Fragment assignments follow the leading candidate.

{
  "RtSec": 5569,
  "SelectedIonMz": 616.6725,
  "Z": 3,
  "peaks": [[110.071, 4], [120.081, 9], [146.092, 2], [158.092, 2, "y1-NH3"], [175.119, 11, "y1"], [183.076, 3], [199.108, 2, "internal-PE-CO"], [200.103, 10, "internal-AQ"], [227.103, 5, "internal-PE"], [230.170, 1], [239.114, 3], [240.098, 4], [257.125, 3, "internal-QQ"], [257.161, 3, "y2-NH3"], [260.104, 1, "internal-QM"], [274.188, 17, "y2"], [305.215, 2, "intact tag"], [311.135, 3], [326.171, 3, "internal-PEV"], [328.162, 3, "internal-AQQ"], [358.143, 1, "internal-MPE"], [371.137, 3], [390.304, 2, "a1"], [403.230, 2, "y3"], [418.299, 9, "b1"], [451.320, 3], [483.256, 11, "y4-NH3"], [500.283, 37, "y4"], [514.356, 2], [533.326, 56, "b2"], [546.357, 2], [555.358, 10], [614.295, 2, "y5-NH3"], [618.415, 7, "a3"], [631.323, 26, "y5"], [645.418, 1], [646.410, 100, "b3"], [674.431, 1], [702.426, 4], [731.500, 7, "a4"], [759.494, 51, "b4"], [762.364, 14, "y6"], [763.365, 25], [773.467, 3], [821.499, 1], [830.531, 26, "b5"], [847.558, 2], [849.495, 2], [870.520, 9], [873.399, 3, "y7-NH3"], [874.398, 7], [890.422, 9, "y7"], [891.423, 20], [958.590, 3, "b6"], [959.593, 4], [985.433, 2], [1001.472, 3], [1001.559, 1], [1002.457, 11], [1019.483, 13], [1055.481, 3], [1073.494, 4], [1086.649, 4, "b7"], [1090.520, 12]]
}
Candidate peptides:
1. [TMTpro]-LDLIAQQMMPEVR: very high
Modifications: a TMTpro tag on the N-terminus
Calculated monoisotopic mass: 1846.9970 Da
Precursor mass error: -0.7 ppm
Share of listed intensity explained: 71%
Protein's organism: Rattus norvegicus

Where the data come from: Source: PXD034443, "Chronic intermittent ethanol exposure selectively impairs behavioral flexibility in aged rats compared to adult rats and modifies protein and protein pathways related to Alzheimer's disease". In terms of species, the sample is from Rattus norvegicus. The digest was prepared with trypsin. Acquisition was done on Q Exactive HF.